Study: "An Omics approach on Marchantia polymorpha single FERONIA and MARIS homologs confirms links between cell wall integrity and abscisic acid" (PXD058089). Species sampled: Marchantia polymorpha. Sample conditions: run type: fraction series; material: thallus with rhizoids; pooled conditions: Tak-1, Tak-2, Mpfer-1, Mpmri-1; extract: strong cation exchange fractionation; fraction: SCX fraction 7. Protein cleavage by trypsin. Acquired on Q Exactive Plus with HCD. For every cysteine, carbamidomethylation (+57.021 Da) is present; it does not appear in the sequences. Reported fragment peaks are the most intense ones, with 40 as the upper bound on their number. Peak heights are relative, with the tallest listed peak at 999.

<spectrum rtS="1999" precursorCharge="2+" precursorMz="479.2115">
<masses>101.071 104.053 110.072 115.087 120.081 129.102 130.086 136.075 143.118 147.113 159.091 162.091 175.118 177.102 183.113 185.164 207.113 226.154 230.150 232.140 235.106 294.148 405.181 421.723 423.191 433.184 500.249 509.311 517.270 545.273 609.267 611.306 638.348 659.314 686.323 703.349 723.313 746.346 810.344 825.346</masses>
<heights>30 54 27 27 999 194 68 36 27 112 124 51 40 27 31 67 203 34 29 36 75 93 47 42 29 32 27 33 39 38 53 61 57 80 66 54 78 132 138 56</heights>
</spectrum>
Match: FSNWEM(ox)K
Probability correct: 99%
Modifications: oxidation on M6; Molecular formula: C43H60N10O13S; Calculated mass: 956.4062 Da; Error: +2.3 ppm; Backbone bonds with an ion: 6 of 6; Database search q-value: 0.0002; Residues whose order the peaks leave open: none
Marked peaks: 147.113: y1 +K, 294.148: y2 +M(ox), 423.191: y3 +E, 609.267: y4 +W, 723.313: y5 +N, 810.344: y6 +S, 235.106: b2 +FS, 129.102: y1-H2O, 130.086: y1-NH3, 230.150: y2-CH4SO, 405.181: y3-H2O, 545.273: y4-CH4SO, 659.314: y5-CH4SO, 746.346: y6-CH4SO, 207.113: a2, 104.053: Imm-M, 120.081: Imm-F, 159.091: Imm-W